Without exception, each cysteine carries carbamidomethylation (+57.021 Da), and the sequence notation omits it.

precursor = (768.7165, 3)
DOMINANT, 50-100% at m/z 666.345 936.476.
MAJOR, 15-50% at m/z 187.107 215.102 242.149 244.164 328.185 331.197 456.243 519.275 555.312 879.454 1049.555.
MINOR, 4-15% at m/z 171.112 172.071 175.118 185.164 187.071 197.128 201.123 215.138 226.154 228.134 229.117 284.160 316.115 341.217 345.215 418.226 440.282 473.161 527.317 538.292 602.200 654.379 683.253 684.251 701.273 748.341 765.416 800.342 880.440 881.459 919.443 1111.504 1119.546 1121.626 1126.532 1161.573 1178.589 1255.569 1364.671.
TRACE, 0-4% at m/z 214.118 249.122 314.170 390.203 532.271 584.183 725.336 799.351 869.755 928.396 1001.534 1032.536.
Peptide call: DVLQVVNGDGEEIGNVFTSSPK, high, 99%
Modifications: none; Elemental formula: C99H158N26O37; Intensity explained: 78%; Protein: Aldehyde dehydrogenase (BATR1942_20665, A0ABN3ZJD4); Taxon: Bacillus atrophaeus; Neutral mass: 2303.128 Da
Peaks accounted for:
171.112  int IG
172.071  int NG
187.071  int GE
187.107  a2
214.118  int VN
215.102  b2
226.154  y2-H2O
228.134  int QV
242.149  int LQ
244.164  y2
249.122  int FT
314.170  y3-NH3
316.115  int GEE
328.185  b3
331.197  y3
341.217  int VLQ
418.226  y4
440.282  int VLQV
456.243  b4
519.275  y5
527.317  a5
555.312  b5
654.379  b6
666.345  y6
765.416  y7
879.454  y8
919.443  y9-NH3
936.476  y9
1032.536  y10-NH3
1049.555  y10
1126.532  b11
1161.573  y11-NH3
1255.569  b12
1364.671  y13

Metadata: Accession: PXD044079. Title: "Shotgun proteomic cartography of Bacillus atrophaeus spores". This sample is of Bacillus atrophaeus ATCC 9372 origin. Sample details: strain: ATCC 9372; material: spores; extract: SDS-PAGE single band, trypsin digest. Peptides were produced with trypsin as the protease. Analysis was carried out on Q Exactive HF.